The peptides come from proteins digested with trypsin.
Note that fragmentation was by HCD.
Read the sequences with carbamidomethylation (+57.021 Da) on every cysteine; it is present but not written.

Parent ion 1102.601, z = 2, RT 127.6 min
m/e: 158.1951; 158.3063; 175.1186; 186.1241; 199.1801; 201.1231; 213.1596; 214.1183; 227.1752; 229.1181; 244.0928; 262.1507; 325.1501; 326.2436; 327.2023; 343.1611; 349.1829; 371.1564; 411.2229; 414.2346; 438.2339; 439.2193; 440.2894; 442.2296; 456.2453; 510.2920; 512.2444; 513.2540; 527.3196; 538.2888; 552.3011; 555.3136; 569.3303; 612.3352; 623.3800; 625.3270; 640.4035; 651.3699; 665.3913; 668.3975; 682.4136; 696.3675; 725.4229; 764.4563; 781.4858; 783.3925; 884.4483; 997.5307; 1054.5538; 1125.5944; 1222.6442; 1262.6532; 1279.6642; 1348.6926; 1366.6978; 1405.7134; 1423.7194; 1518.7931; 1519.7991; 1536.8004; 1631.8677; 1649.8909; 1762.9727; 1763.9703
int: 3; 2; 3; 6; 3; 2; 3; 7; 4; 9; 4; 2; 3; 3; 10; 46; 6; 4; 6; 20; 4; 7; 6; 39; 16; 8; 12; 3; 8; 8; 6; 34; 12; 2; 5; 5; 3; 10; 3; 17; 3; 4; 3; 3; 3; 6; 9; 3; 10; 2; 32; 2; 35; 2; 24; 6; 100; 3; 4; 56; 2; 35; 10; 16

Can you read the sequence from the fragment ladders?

Precursor (2+) at m/z 1102.601: neutral mass 2203.187 Da.

y ladder, read from the C-terminal end, beginning with water plus a proton (19.018):
y1 175.1186: +156.1008 = R
y2 262.1507: +87.0321 = S
y3 349.1829: +87.0322 = S
y4 512.2444: +163.0615 = Y
y5 625.3270: +113.0826 = L/I
y6 696.3675: +71.0405 = A
y7 783.3925: +87.0250 = S
y8 884.4483: +101.0558 = T
y9 997.5307: +113.0824 = L/I
y10 1054.5538: +57.0231 = G
y11 1125.5944: +71.0406 = A
y12 1222.6442: +97.0498 = P
y13 1279.6642: +57.0200 = G
y14 1366.6978: +87.0336 = S
y15 1423.7194: +57.0216 = G
y16 1536.8004: +113.0810 = L/I
y17 1649.8909: +113.0905 = L/I
y18 1762.9727: +113.0818 = L/I
What is left from the last y ion to MH+: 441.22 = a stretch of undetermined residues

The b series goes from the N-terminus, and its starting value is a proton (1.007):
b2 229.1181: +228.1108 = possibly D + L/I, or E + V, or M + P
b3 343.1611: +114.0430 = N
b4 442.2296: +99.0685 = V
b5 555.3136: +113.0840 = L/I
b6 668.3975: +113.0839 = L/I
b7 781.4858: +113.0883 = L/I

Reading, N- to C-terminus: <228.1108>NVLLLGSGPAGLTSALYSSR (unresolved stretches are given as masses). L = Leu or Ile.

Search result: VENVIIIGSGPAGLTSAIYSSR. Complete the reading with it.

228.1108 Da is VE, whose residues add up to 228.111.
The peptide's calculated mass is 2203.185 Da.

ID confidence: confident, 99%
Fragment assignments: [(175.1186, "y1"), (262.1507, "y2"), (349.1829, "y3"), (512.2444, "y4"), (625.3270, "y5"), (696.3675, "y6"), (783.3925, "y7"), (884.4483, "y8"), (997.5307, "y9"), (1054.5538, "y10"), (1125.5944, "y11"), (1222.6442, "y12"), (1279.6642, "y13"), (1366.6978, "y14"), (1423.7194, "y15"), (1536.8004, "y16"), (1649.8909, "y17"), (1762.9727, "y18"), (229.1181, "b2"), (343.1611, "b3"), (442.2296, "b4"), (555.3136, "b5"), (668.3975, "b6"), (781.4858, "b7"), (1348.6926, "y14-H2O"), (1405.7134, "y15-H2O"), (1518.7931, "y16-H2O"), (1631.8677, "y17-H2O"), (325.1501, "b3-H2O"), (538.2888, "b5-NH3"), (651.3699, "b6-NH3"), (764.4563, "b7-NH3"), (201.1231, "a2"), (414.2346, "a4"), (527.3196, "a5"), (640.4035, "a6"), (186.1241, "internal NV-CO"), (199.1801, "internal II-CO"), (213.1596, "internal VI"), (214.1183, "internal NV"), (227.1752, "internal II"), (244.0928, "internal EN"), (326.2436, "internal VII"), (327.2023, "internal NVI"), (440.2894, "internal NVII"), (456.2453, "internal ENVI"), (1519.7991, "y16-H2O 13C"), (1763.9703, "y18 13C")]